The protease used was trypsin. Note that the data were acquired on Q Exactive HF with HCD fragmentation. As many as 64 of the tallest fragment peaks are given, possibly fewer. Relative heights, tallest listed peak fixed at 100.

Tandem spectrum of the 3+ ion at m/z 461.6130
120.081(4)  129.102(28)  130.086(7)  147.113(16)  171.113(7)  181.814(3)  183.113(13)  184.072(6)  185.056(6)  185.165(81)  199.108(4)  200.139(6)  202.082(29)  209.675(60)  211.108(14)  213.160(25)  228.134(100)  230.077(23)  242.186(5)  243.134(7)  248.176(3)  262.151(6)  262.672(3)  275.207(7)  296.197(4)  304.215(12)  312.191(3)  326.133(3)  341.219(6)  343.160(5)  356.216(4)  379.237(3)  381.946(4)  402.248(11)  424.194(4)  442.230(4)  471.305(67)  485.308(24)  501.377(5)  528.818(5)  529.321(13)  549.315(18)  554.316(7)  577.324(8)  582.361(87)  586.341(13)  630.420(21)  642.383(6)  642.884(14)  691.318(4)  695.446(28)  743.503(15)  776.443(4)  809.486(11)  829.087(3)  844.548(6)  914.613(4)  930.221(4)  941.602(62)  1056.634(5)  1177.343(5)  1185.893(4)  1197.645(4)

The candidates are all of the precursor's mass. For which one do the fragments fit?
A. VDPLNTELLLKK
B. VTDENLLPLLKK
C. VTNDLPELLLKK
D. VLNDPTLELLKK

Option: D; peptide: VLNDPTLELLKK. Matched b and y fragment ions: 6 for A, 4 for B, 5 for C and 13 for D.

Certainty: 99%
Peak annotations: y1 147.11 | y2 275.21 | y4 501.38 | y5 630.42 | y6 743.50 | y7 844.55 | y8 941.60 | y8^2 471.31 | y9 1056.63 | y9^2 528.82 | y11^2 642.38 | b2 213.16 | b4 442.23 | y1-H2O 129.10 | y1-NH3 130.09 | y10-NH3^2 577.32 | a2 185.17 | internal PTL 312.19 | internal LND 343.16 | internal LEL 356.22 | internal PTLEL 554.32